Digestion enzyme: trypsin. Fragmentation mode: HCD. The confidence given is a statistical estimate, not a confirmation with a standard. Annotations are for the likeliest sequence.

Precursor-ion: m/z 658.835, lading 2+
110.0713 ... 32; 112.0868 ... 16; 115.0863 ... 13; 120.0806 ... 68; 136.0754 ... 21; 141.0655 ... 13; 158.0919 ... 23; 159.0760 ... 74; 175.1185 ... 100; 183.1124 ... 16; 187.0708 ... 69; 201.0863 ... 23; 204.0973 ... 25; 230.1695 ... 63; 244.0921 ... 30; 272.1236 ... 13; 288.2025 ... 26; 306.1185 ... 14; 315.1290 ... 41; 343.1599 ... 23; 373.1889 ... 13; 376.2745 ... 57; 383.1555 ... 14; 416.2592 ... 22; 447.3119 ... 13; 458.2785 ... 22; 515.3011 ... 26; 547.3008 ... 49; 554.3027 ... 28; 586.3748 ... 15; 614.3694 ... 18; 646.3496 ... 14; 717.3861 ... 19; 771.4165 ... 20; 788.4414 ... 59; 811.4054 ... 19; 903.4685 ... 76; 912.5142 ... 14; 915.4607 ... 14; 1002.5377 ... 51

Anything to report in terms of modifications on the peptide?
Nope.

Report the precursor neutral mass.
Neutral mass = 2 × (m/z − 1.00728) = 1315.655 Da.

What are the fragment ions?
imm R-NH3 112.0868
y1-NH3+ 158.0919
a2+ 159.0760
y1+ 175.1185
b2+ 187.0708
internal DQ 244.0921
y2+ 288.2025
b3+ 315.1290
internal QVD 343.1599
internal QIM 373.1889
y3+ 416.2592
y4+ 547.3008
y6-NH3+ 771.4165
y6+ 788.4414
y7+ 903.4685
y8+ 1002.5377

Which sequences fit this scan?
- DAQVDQIMQLR, 99%